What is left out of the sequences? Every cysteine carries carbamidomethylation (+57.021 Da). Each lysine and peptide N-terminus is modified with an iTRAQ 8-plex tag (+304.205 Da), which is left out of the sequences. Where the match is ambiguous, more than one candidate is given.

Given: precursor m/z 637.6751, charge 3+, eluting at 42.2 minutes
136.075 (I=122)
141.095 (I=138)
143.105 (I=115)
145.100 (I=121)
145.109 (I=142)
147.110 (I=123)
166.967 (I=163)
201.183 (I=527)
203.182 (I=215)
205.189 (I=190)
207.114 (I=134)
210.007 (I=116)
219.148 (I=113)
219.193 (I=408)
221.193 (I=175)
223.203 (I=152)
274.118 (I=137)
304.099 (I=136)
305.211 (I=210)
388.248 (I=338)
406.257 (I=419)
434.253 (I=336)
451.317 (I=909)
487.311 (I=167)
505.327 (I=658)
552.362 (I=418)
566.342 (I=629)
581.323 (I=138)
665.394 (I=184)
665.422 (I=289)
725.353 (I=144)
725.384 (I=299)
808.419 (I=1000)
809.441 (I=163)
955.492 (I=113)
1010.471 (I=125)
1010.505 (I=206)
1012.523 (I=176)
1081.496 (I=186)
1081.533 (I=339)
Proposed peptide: TVMGDFGSFVDK [0.99]
Modified residues: only the fixed ones | Calculated mass: 1910.0069 Da | Bond coverage: 8 of 11 | Protein: Albumin (ALB, P49064) | Protein's organism: Felis catus | Order taken from the database: M3-D5, S8-F9
Peak labels: [(808.419, "b5"), (451.317, "y1"), (505.327, "b2"), (566.342, "y2"), (406.257, "b1"), (1081.533, "b8-H2O"), (665.422, "y3"), (305.211, "tag ion"), (1012.523, "b7"), (487.311, "b2-H2O"), (955.492, "b6")]

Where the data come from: Sample origin: Felis catus. Conditions of this sample: time: 7 days post-infection. Digest: trypsin. Acquired on TripleTOF 5600.